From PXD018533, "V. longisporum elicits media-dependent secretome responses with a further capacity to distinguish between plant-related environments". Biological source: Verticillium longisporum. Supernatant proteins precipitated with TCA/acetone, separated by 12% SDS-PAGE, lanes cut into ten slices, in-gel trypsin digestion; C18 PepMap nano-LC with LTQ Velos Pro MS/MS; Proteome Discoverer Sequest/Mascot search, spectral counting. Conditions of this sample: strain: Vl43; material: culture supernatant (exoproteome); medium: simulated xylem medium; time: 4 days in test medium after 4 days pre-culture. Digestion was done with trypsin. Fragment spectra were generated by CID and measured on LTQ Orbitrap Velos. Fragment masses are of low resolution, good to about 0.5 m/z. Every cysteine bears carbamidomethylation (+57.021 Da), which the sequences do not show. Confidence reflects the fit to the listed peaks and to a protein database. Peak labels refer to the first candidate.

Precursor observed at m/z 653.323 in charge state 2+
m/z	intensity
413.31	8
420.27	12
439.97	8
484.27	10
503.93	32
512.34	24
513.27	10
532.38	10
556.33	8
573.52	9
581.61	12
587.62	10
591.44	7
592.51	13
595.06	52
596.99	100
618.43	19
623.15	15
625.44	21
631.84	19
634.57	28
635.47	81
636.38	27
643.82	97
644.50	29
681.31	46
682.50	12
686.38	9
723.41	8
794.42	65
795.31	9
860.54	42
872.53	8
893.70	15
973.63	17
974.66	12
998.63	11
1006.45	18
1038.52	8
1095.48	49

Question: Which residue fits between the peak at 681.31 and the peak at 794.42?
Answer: The gap equals 113.11 and corresponds to leucine or isoleucine (L/I), which has a residue mass of 113.08.

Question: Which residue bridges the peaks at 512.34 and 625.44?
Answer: The gap is 113.10, which matches leucine or isoleucine (L/I), residue mass 113.08.

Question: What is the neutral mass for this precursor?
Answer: It comes to 1304.631 Da, via (m/z − 1.00728) × 2.

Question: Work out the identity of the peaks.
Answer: 420.27 -> y4, 681.31 -> y6 +TC, 794.42 -> y7 +I, 1095.48 -> y10 +SDV, 596.99 -> y11++ +P, 413.31 -> b4, 512.34 -> b5 +V, 625.44 -> b6 +I, 484.27 -> a5, 643.82 -> p-H2O++, 513.27 -> b5 13C, 682.50 -> y6 13C, 795.31 -> y7 13C

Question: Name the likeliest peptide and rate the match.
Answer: LPSDVITCGESK, confident, 99%

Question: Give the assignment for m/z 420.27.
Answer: The ion at m/z 420.27 is y4, corresponding to the last 4 residues (GESK), charge 1+.